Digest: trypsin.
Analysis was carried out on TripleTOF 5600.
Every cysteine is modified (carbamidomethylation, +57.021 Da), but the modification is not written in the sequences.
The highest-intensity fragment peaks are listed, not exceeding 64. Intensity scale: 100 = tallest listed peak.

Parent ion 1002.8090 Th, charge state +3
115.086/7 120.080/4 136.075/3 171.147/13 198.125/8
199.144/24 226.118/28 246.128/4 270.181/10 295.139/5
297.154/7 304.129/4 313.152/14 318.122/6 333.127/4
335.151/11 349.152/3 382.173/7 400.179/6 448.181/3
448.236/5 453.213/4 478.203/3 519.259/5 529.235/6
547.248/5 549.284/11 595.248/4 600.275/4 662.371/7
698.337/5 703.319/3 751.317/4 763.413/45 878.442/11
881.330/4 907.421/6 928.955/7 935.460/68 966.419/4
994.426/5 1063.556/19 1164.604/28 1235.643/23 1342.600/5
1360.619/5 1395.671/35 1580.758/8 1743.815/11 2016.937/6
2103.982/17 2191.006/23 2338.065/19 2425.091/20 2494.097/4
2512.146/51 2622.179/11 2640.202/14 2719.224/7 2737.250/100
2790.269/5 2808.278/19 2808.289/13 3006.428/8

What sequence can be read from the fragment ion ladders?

The precursor ion at m/z 1002.8090 carries charge 3+, so its neutral mass is 3005.405 Da.

The y series is read from the C-terminus and starts from water plus a proton (19.018):
y2 335.151: +316.133 = a gap, perhaps C(+57.02) + R
y3 448.236: +113.085 = L/I
y4 549.284: +101.048 = T
y5 662.371: +113.087 = L/I
y6 763.413: +101.042 = T
y7 878.442: +115.029 = D
y8 935.460: +57.018 = G
y9 1063.556: +128.096 = K
y10 1164.604: +101.048 = T
y11 1235.643: +71.039 = A
y12 1395.671: +160.028 = C(+57.02)
y14 1580.758: +185.087 = a gap, perhaps A + N, or G + Q
y15 1743.815: +163.057 = Y
y17 2016.937: +273.122 = a gap, perhaps C(+57.02) + L/I, or S + W
y18 2103.982: +87.045 = S
y19 2191.006: +87.024 = S
y20 2338.065: +147.059 = F
y21 2425.091: +87.026 = S
y? 2737.250: +312.159 = an open gap
y? 2808.278: +71.028 = A
Subtract the last y ion from the whole peptide (MH+): 198.13 = possibly V + V

b-ion ladder, read starting at the N-terminus, from a single proton (1.007):
b2 199.144: +198.137 = possibly V + V
b3 270.181: +71.037 = A

From these steps alone: <198.137>A<312.159>SFSS<273.122>Y<185.087>CATKGDTLTL<316.133>. Each L may be isoleucine.

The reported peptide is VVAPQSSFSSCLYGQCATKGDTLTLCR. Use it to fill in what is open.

- VV: calculated 198.137, observed 198.137
- PQS: calculated 312.143, observed 312.159
- C[+57.0215]L: calculated 273.115, observed 273.122
- GQ: calculated 185.080, observed 185.087
- C[+57.0215]R: calculated 316.132, observed 316.133
Its calculated mass is 3005.405 Da, and the precursor gives 3005.405.

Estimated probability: 0.99
Marked peaks: 335.151: y2 | 448.236: y3 | 549.284: y4 | 662.371: y5 | 763.413: y6 | 878.442: y7 | 935.460: y8 | 1063.556: y9 | 1164.604: y10 | 1235.643: y11 | 1395.671: y12 | 698.337: y12++ | 1580.758: y14 | 1743.815: y15 | 928.955: y16++ | 2016.937: y17 | 2103.982: y18 | 2191.006: y19 | 2338.065: y20 | 2425.091: y21 | 2512.146: y22 | 2640.202: y23 | 2737.250: y24 | 2808.278: y25 | 199.144: b2 | 270.181: b3 | 318.122: y2-NH3 | 2494.097: y22-H2O | 2622.179: y23-H2O | 2719.224: y24-H2O | 1360.619: y24-NH3++ | 2790.269: y25-H2O | 171.147: a2 | 3006.428: p | 198.125: internal PQ-CO | 226.118: internal PQ | 295.139: internal PQS-H2O | 297.154: internal APQ | 313.152: internal PQS | 349.152: internal YGQ | 547.248: internal PQSSF | 120.080: imm(F) | 136.075: imm(Y)